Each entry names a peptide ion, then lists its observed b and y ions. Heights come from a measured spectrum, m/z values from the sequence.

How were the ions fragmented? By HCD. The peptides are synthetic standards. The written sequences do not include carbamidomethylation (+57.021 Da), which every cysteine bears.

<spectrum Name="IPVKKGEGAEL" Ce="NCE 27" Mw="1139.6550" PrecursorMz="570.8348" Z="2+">
<mzs>132.102 211.144 261.145 310.213 332.182 376.737 389.203 405.248 416.232 438.307 440.766 465.766 505.287 514.293 518.246 566.402 575.267 623.424 703.362 752.466 809.488 831.457 880.525 930.525 1009.568 1027.578</mzs>
<intensities>1 5 1 2 1 1 1 1 1 1 1 3 26 100 1 1 1 1 3 1 1 6 4 9 2 7</intensities>
<assignment>"y1" "b2" "y2" "b3" "y3" "b7(2+)" "y4" "b8(2+)" "y8(2+)" "b4" "b9(2+)" "y9(2+)" "b10(2+)" "y10(2+)" "y5" "b5" "y6" "b6" "y7" "b7" "b8" "y8" "b9" "y9" "b10" "y10"</assignment>
</spectrum>

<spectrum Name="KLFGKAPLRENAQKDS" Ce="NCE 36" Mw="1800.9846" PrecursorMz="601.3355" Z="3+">
<mzs>106.050 221.077 242.186 323.208 349.172 389.255 446.276 477.230 548.267 574.371 579.299 614.818 627.870 645.408 663.388 678.865 707.376 727.417 780.910 791.465 837.452 947.454 1157.591 1228.628</mzs>
<intensities>72 61 57 7 100 24 16 8 11 16 40 36 21 10 50 14 78 99 100 18 64 10 38 19</intensities>
<assignment>"y1" "y2" "b2" "b6(2+)" "y3" "b3" "b4" "y4" "y5" "b5" "y10(2+)" "y11(2+)" "b11(2+)" "b6" "b12(2+)" "y12(2+)" "y13(2+)" "b13(2+)" "y14(2+)" "b14(2+)" "y15(2+)" "y8" "y10" "y11"</assignment>
</spectrum>

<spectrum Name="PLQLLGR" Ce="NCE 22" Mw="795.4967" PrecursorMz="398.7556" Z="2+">
<mzs>175.119 211.144 232.140 293.687 339.203 345.224 350.229 452.287 458.309 565.371 586.367 622.392 699.451</mzs>
<intensities>2 35 8 3 20 13 4 5 33 2 100 1 33</intensities>
<assignment>"y1" "b2" "y2" "y5(2+)" "b3" "y3" "y6(2+)" "b4" "y4" "b5" "y5" "b6" "y6"</assignment>
</spectrum>

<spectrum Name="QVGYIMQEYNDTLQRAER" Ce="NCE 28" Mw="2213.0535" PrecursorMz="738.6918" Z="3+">
<mzs>175.119 228.134 285.156 437.249 448.219 561.303 633.315 697.837 761.866 827.386 873.490 883.928 965.460 993.971 1020.478 1043.505</mzs>
<intensities>11 8 2 9 3 3 12 12 33 75 6 57 9 100 2 10</intensities>
<assignment>"y1" "b2" "b3" "y7(2+)" "b4" "b5" "y10(2+)" "y11(2+)" "y12(2+)" "y13(2+)" "y7" "y14(2+)" "y15(2+)" "y16(2+)" "b17(2+)" "y17(2+)"</assignment>
</spectrum>

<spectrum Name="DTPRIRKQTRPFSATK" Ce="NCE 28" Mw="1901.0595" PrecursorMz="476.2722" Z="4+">
<mzs>147.113 217.082 370.214 418.246 454.253 528.630 552.309 562.669 585.992 650.351</mzs>
<intensities>36 11 2 14 2 5 20 7 100 7</intensities>
<assignment>"y1" "b2" "b6(2+)" "b10(3+)" "y8(2+)" "b13(3+)" "b14(3+)" "y14(3+)" "b15(3+)" "y6"</assignment>
</spectrum>

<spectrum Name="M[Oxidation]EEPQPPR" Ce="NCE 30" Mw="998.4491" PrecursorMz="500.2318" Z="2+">
<mzs>175.119 272.172 277.085 297.672 369.224 406.128 497.283 503.181 594.336 631.239 723.378 852.421</mzs>
<intensities>3 3 28 13 38 35 3 1 100 3 25 7</intensities>
<assignment>"y1" "y2" "b2" "y5(2+)" "y3" "b3" "y4" "b4" "y5" "b5" "y6" "y7"</assignment>
</spectrum>

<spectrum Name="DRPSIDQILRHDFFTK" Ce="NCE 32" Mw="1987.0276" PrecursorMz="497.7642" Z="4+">
<mzs>147.113 228.614 248.160 272.135 285.156 342.669 355.194 369.188 392.889 395.229 397.695 406.698 435.575 444.577 456.220 473.917 475.746 482.920 531.943 532.288 542.297 569.304 572.974 580.965 588.830 597.833 614.648 652.859 657.324 666.363 684.331 710.373 723.876 766.915 794.383 797.410 810.431 812.390 870.944 925.474 950.484 1063.568</mzs>
<intensities>19 3 22 18 2 8 1 2 2 13 2 3 3 2 100 10 6 7 4 60 22 40 1 1 46 6 1 31 7 2 36 43 6 2 6 4 2 19 1 1 1 2</intensities>
<assignment>"y1" "b4(2+)" "y2" "b2" "b5(2+)" "b6(2+)" "y8(3+)" "b3" "y9(3+)" "y3" "y6(2+)" "b7(2+)" "y10(3+)" "b11(3+)" "b4" "y11(3+)" "y7(2+)" "b12(3+)" "b13(3+)" "y8(2+)" "y4" "b5" "y14(3+)" "b14(3+)" "y9(2+)" "b10(2+)" "b15(3+)" "y10(2+)" "y5" "b11(2+)" "b6" "y11(2+)" "b12(2+)" "y12(2+)" "y6" "b13(2+)" "y13(2+)" "b7" "b14(2+)" "b8" "y7" "y8"</assignment>
</spectrum>

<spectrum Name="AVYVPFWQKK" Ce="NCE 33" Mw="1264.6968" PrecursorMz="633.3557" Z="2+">
<mzs>147.113 171.113 275.208 334.176 403.266 417.237 433.245 466.771 548.303 589.346 736.414 833.467 932.535 1095.599</mzs>
<intensities>20 19 4 54 6 26 2 3 2 13 7 100 13 15</intensities>
<assignment>"y1" "b2" "y2" "b3" "y3" "y6(2+)" "b4" "y7(2+)" "y8(2+)" "y4" "y5" "y6" "y7" "y8"</assignment>
</spectrum>

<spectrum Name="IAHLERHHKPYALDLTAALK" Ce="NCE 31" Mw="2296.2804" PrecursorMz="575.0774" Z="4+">
<mzs>147.113 185.128 260.197 322.187 331.234 402.271 461.586 485.265 497.770 503.319 522.960 561.302 561.818 598.997 616.403 632.680 659.374 691.876 705.060 727.394 728.739 731.430 783.936 841.450 844.514 897.992 1175.667</mzs>
<intensities>65 28 33 26 18 44 40 64 13 87 57 81 28 18 47 11 15 22 32 75 38 100 17 57 27 14 13</intensities>
<assignment>"y1" "b2" "y2" "b3" "y3" "y4" "b11(3+)" "b12(3+)" "b8(2+)" "y5" "b13(3+)" "b14(3+)" "b9(2+)" "b15(3+)" "y6" "b16(3+)" "y17(3+)" "b11(2+)" "y18(3+)" "b12(2+)" "y19(3+)" "y7" "b13(2+)" "b14(2+)" "y8" "b15(2+)" "y11"</assignment>
</spectrum>

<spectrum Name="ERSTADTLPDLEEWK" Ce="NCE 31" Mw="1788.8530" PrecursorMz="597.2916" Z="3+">
<mzs>147.113 286.151 333.192 373.183 381.175 410.198 437.717 458.724 462.235 474.231 515.266 545.268 591.277 660.295 704.361 761.342 819.388 874.427 916.441 1029.525 1086.506 1130.573</mzs>
<intensities>4 1 13 1 12 1 1 65 6 1 2 5 6 32 17 75 17 33 100 2 1 1</intensities>
<assignment>"y1" "b2" "y2" "b3" "b7(2+)" "y6(2+)" "b8(2+)" "y7(2+)" "y3" "b4" "y8(2+)" "b5" "y4" "b6" "y5" "b7" "y6" "b8" "y7" "y8" "b10" "y9"</assignment>
</spectrum>

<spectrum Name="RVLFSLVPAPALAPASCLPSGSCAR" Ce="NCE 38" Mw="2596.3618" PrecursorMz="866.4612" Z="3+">
<mzs>175.119 246.156 256.177 358.726 367.666 369.261 406.187 408.261 456.787 492.305 493.219 516.329 540.832 550.240 576.350 603.361 631.784 632.892 637.272 667.303 716.445 734.325 815.514 847.409 912.567 983.604 1007.440 1080.656 1094.472 1151.693 1165.509 1262.562 1333.599 1335.815 1446.683 1517.720 1614.773</mzs>
<intensities>12 4 1 2 6 1 3 8 7 4 3 2 10 7 3 6 5 1 10 1 27 100 79 16 2 40 11 1 17 24 9 79 11 16 2 1 2</intensities>
<assignment>"y1" "y2" "b2" "b6(2+)" "y7(2+)" "b3" "y3" "b7(2+)" "b8(2+)" "b9(2+)" "y4" "b4" "b10(2+)" "y5" "b11(2+)" "b5" "y12(2+)" "b12(2+)" "y6" "y13(2+)" "b6" "y7" "b7" "y8" "b8" "b9" "y9" "b10" "y10" "b11" "y11" "y12" "y13" "b13" "y14" "y15" "y16"</assignment>
</spectrum>

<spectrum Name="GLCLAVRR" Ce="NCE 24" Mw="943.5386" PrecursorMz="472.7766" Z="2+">
<mzs>171.113 175.119 251.166 307.708 331.143 331.220 385.721 387.724 430.288 444.228 444.266 501.326 515.265 614.333 614.410 770.434 774.440</mzs>
<intensities>22 100 4 10 61 9 1 71 14 7 11 27 14 4 21 52 9</intensities>
<assignment>"b2" "y1" "y4(2+)" "y5(2+)" "b3" "y2" "b7(2+)" "y6(2+)" "y3" "b4" "y7(2+)" "y4" "b5" "b6" "y5" "b7" "y6"</assignment>
</spectrum>

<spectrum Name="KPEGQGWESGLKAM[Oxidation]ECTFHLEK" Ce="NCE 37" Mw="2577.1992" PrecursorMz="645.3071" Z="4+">
<mzs>147.113 226.155 276.155 337.187 355.198 389.239 526.298 540.278 597.299 673.367 705.331 774.414 783.378 790.384 817.375 833.900 898.421 934.445 1063.488 1169.559 1281.560</mzs>
<intensities>60 28 23 22 15 36 47 31 100 27 18 21 62 25 10 21 14 21 20 13 23</intensities>
<assignment>"y1" "b2" "y2" "y5(2+)" "b3" "y3" "y4" "b5" "b6" "y5" "y11(2+)" "y6" "b7" "y13(2+)" "y21(3+)" "y14(2+)" "y15(2+)" "y7" "y8" "b11" "y10"</assignment>
</spectrum>

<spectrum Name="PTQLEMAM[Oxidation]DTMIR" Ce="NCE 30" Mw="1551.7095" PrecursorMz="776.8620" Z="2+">
<mzs>175.119 199.108 327.166 440.250 569.293 782.354 853.391 984.431 1113.474 1226.558 1354.616</mzs>
<intensities>100 19 72 16 27 53 74 86 81 57 18</intensities>
<assignment>"y1" "b2" "b3" "b4" "b5" "y6" "y7" "y8" "y9" "y10" "y11"</assignment>
</spectrum>